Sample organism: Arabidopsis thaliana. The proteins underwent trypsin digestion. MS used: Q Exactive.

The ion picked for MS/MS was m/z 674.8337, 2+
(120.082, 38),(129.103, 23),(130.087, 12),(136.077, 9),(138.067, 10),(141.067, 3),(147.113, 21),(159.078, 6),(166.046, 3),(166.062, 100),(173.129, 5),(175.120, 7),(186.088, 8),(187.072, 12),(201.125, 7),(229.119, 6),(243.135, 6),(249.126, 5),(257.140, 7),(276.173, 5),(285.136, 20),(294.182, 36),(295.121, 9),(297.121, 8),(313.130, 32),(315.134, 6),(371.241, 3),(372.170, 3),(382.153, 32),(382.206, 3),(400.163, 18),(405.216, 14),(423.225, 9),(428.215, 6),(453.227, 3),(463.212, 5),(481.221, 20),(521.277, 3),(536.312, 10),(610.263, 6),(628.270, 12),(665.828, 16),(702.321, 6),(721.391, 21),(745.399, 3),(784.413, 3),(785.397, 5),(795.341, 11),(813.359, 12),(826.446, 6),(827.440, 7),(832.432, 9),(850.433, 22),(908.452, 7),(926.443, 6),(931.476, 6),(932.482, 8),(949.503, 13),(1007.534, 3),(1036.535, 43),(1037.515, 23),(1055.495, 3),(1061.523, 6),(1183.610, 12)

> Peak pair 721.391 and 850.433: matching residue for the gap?
The spacing comes out at 129.042. That corresponds to glutamate (E), residue mass 129.043.

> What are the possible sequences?
(+27.99)-HFSVEGQLEFK
Posterior probability: 0.90

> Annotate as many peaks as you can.
166.062  b1
1036.535  y9
120.082  immonium F
294.182  y2
382.153  b3-H2O
313.130  b2
129.103  y1-H2O
850.433  y7
147.113  y1
721.391  y6
285.136  a2
481.221  b4-H2O
400.163  b3
665.828  prec-H2O++
405.216  y3-H2O
949.503  y8
628.270  b5
813.359  b7
187.072  internal-EG
1183.610  y10
130.087  y1-NH3
795.341  b7-H2O
138.067  a1
536.312  y4
832.432  y7-H2O
295.121  b2-H2O
423.225  y3
932.482  y8-NH3
297.121  internal-EGQ-H2O
186.088  internal-GQ
201.125  internal-VE-CO
159.078  internal-EG-CO
229.119  internal-VE
610.263  b5-H2O
243.135  internal-LE
428.215  internal-EGQL
926.443  b8
315.134  internal-EGQ
276.173  y2-H2O
1055.495  b9
372.170  a3

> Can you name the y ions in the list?
y1, y2, y3, y4, y6, y7, y8, y9 and y10.

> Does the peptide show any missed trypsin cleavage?
There are none.

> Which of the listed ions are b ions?
b1, b2, b3, b5, b7, b8 and b9.